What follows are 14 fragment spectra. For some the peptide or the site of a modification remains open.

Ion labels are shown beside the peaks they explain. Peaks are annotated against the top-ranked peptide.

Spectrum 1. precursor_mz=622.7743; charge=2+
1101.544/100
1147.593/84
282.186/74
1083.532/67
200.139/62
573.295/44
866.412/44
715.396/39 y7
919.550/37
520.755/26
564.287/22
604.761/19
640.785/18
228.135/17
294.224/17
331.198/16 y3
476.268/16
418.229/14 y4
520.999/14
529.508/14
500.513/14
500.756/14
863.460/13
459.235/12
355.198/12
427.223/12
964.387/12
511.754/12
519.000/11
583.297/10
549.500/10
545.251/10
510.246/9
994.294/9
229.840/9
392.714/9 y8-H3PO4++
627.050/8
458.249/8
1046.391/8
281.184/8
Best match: TSSSS[+79.9663]PLSSPSK (0.70); TSSS[+79.9663]SPLSSPSK (0.05); TSS[+79.9663]SSPLSSPSK (0.05); TS[+79.9663]SSSPLSSPSK (0.05)
Localization is not certain.
Protein: Testis-expressed protein 2 (TEX2, Q8IWB9)
Observed mass: 1243.534 Da

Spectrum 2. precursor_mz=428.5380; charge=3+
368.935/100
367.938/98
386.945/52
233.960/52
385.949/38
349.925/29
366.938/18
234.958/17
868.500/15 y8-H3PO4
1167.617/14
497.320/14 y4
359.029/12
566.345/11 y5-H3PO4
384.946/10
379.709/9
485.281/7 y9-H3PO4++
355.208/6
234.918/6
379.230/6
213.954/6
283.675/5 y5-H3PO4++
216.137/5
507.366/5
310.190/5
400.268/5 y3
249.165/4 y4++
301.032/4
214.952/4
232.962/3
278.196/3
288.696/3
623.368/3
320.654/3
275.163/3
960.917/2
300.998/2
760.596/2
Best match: ESTSSKS[+79.9663]PPRK (0.85)
Monoisotopic mass: 1282.5918 Da
Mass error: +0.3 ppm
Explained intensity: 10%
Protein: General transcription factor II-I (GTF2I, P78347)
Observed mass: 1282.592 Da

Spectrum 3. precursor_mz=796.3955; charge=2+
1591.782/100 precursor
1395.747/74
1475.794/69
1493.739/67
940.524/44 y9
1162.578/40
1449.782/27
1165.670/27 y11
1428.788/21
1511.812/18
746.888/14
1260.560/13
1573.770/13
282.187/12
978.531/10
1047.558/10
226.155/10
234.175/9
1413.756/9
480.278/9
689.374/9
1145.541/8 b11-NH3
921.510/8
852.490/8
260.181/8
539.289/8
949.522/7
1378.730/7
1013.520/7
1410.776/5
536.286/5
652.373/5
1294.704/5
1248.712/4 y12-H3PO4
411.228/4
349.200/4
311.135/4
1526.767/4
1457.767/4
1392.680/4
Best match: SGTT[+79.9663]PKPVINSTPGR (0.30); S[+79.9663]GTTPKPVINSTPGR (0.20); SGT[+79.9663]TPKPVINSTPGR (0.05)
Localization is not certain.
Observed mass: 1590.776 Da

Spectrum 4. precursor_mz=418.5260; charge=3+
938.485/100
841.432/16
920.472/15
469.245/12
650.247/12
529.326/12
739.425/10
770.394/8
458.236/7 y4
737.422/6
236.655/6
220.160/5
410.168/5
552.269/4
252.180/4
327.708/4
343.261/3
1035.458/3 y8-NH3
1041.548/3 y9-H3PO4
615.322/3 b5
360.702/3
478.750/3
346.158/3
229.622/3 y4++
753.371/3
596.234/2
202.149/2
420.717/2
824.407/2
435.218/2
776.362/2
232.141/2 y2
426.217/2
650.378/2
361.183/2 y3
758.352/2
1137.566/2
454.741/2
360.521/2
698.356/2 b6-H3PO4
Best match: NSERKT[+79.9663]PEGR (0.90)
Monoisotopic mass: 1252.5561 Da
Mass error: +0.0 ppm
Explained intensity: 9%
Protein: Mitochondrial import receptor subunit TOM70 (TOMM70, O94826)
Observed mass: 1252.556 Da

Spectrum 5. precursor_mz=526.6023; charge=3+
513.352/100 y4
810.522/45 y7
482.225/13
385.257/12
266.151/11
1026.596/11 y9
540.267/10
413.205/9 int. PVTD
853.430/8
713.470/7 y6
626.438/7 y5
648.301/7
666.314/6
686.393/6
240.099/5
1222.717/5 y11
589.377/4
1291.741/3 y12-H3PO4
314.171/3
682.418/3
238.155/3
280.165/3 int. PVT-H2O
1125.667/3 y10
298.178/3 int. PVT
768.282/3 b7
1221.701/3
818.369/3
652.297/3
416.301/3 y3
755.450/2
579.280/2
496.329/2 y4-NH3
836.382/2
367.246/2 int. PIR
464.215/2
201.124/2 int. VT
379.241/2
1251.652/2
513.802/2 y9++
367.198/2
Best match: STS[+79.9663]PVTDPSIPIRK (0.60); S[+79.9663]TSPVTDPSIPIRK (0.25); ST[+79.9663]SPVTDPSIPIRK (0.15)
Localization is not certain.
Protein: ETS-related transcription factor Elf-4 (ELF4, Q99607)
Observed mass: 1576.785 Da

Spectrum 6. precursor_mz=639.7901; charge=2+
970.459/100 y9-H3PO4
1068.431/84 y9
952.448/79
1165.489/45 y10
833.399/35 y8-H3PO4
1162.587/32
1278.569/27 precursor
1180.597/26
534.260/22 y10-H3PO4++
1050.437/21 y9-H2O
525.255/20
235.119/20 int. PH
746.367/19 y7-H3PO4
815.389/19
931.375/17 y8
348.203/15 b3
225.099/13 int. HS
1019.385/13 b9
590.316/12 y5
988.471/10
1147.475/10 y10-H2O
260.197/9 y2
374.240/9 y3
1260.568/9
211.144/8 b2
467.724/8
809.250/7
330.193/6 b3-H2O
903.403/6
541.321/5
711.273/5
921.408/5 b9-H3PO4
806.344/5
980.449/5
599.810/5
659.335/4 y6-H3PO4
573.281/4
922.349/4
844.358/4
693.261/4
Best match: LPHSSS[+79.9663]SENIK (0.70); LPHSS[+79.9663]SSENIK (0.20); LPHSSSS[+79.9663]ENIK (0.05)
Localization is not certain.
Protein: Protein phosphatase Slingshot homolog 2 (SSH2, Q76I76)
Observed mass: 1277.566 Da

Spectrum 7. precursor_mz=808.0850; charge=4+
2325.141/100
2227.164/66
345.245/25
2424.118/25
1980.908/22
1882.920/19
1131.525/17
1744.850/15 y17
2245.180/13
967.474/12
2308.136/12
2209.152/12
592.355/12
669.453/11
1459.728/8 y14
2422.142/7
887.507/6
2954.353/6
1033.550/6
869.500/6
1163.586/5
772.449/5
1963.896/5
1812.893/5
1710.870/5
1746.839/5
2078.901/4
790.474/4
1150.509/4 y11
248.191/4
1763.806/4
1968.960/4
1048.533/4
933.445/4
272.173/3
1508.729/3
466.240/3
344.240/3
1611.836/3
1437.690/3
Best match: S[+79.9663]HMSGS[+79.9663]PGPGGSNTAPSTPVIGGSDKPGM[+15.9949]EEK (0.10); SHMSGS[+79.9663]PGPGGSNT[+79.9663]APSTPVIGGSDKPGM[+15.9949]EEK (0.05); SHMSGS[+79.9663]PGPGGS[+79.9663]NTAPSTPVIGGSDKPGM[+15.9949]EEK (0.05); SHMSGS[+79.9663]PGPGGSNTAPST[+79.9663]PVIGGSDKPGM[+15.9949]EEK (0.05)
Localization is not certain.
Observed mass: 3228.311 Da

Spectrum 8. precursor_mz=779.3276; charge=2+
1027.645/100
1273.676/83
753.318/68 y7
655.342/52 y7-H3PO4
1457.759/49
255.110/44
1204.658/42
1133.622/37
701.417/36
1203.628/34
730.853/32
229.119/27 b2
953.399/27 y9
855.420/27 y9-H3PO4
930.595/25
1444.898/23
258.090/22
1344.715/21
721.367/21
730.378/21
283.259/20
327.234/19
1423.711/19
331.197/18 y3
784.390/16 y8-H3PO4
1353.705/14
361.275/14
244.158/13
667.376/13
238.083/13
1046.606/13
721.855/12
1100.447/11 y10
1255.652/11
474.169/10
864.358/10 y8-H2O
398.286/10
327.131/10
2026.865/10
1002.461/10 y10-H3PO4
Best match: IDAGTM[+15.9949]AEPSAS[+79.9663]PSK (0.75); IDAGTM[+15.9949]AEPS[+79.9663]ASPSK (0.15)
Localization is not certain.
Protein: Uncharacterized protein C9orf40 (C9orf40, Q8IXQ3)
Observed mass: 1556.641 Da

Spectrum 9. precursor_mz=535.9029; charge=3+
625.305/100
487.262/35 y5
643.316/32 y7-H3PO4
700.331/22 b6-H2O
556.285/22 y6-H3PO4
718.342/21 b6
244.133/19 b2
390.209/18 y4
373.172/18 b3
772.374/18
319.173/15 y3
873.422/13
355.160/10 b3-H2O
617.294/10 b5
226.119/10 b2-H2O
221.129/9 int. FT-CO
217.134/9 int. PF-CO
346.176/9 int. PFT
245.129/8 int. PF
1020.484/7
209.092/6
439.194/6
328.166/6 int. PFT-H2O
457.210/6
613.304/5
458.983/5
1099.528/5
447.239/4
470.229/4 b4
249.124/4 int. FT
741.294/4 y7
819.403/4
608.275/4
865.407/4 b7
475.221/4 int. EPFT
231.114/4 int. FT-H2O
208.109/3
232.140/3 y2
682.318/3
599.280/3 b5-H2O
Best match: DKEPFTFSS[+79.9663]PASGR (0.95); DKEPFTFS[+79.9663]SPASGR (0.05)
Localization is not certain.
Monoisotopic mass: 1604.6872 Da
Mass error: -0.2 ppm
Explained intensity: 62%
Protein: Transcription initiation factor TFIID subunit 2 (TAF2, Q6P1X5)
Observed mass: 1604.687 Da

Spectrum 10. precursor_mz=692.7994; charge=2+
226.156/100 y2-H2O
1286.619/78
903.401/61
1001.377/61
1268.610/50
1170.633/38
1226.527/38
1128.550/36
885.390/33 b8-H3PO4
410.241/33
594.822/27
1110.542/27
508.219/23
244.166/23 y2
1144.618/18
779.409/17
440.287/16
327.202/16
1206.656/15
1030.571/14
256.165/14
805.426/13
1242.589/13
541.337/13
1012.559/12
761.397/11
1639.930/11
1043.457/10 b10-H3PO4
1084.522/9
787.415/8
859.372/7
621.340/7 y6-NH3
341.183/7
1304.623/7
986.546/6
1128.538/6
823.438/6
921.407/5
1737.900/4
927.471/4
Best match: S[+79.9663]IEAS[+79.9663]VHVSAPK (0.40); S[+79.9663]IEASVHVS[+79.9663]APK (0.15)
Localization is not certain.
Observed mass: 1383.584 Da

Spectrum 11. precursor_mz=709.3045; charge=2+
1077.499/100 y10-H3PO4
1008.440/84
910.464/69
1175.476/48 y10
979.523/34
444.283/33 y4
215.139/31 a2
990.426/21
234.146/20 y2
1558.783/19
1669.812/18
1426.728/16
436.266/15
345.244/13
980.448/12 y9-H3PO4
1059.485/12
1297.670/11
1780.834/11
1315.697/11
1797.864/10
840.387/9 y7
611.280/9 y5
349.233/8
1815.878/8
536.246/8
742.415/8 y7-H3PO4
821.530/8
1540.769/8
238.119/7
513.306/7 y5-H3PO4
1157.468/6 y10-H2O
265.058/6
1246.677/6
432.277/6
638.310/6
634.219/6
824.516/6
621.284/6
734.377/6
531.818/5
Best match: EIPS[+79.9663]ATQS[+79.9663]PISK (0.99)
Monoisotopic mass: 1416.5939 Da
Mass error: +0.4 ppm
Explained intensity: 39%
Protein: Myb-binding protein 1A (MYBBP1A, Q9BQG0)
Observed mass: 1416.594 Da

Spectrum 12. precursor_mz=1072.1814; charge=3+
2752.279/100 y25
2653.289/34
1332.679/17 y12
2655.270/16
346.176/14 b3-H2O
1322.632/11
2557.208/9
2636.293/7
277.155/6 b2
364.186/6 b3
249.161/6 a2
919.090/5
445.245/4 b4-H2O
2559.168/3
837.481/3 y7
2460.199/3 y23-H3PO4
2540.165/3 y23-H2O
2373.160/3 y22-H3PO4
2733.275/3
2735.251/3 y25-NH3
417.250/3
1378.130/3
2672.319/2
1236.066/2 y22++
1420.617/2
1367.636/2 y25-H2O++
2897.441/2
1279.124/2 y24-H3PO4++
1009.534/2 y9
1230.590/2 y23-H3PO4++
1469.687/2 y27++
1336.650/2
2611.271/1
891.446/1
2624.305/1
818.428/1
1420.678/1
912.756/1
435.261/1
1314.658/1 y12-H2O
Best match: YLSVPPSPNISTSESRS[+79.9663]PPEGDTTLFLSR (0.55); YLSVPPSPNISTSES[+79.9663]RSPPEGDTTLFLSR (0.10); YLSVPPSPNISTS[+79.9663]ESRSPPEGDTTLFLSR (0.10); YLSVPPSPNIS[+79.9663]TSESRSPPEGDTTLFLSR (0.05)
Localization is not certain.
Observed mass: 3213.522 Da

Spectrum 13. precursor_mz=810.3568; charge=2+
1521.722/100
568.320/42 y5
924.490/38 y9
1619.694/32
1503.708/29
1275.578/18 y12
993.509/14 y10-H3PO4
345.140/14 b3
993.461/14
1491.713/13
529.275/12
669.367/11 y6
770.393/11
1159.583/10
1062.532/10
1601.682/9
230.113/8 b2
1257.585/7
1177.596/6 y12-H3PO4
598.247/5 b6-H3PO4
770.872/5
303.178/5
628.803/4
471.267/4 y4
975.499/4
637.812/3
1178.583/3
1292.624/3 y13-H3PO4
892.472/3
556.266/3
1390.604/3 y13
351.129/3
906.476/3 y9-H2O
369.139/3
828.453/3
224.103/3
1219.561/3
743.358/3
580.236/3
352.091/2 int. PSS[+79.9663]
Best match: TQDPSS[+79.9663]PGTTPPQAR (0.95)
Monoisotopic mass: 1618.6988 Da
Mass error: +0.1 ppm
Explained intensity: 37%
Protein: Chromatin assembly factor 1 subunit B (CHAF1B, Q13112)
Observed mass: 1618.699 Da

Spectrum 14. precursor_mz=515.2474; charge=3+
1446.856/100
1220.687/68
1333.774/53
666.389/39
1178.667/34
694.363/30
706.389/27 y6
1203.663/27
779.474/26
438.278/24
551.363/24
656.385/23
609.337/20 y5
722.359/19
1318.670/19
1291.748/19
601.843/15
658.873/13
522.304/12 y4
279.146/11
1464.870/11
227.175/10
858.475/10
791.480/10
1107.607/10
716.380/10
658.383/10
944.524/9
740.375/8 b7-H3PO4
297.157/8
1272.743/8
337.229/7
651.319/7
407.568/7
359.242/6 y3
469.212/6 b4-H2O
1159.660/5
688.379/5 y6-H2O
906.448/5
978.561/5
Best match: ESNRLS[+79.9663]APSYLAR (0.70); ES[+79.9663]NRLSAPSYLAR (0.20)
Localization is not certain.
Protein: Protein salvador homolog 1 (SAV1, Q9H4B6)
Observed mass: 1542.720 Da

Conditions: Sample source (organism): Homo sapiens. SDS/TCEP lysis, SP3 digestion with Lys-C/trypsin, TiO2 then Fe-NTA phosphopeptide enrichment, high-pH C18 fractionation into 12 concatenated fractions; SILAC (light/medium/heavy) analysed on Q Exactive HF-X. Peptides were produced with trypsin as the protease. MS instrument: Q Exactive HF-X. Where isotope peaks gave a fragment's charge, it was converted to its singly charged m/z.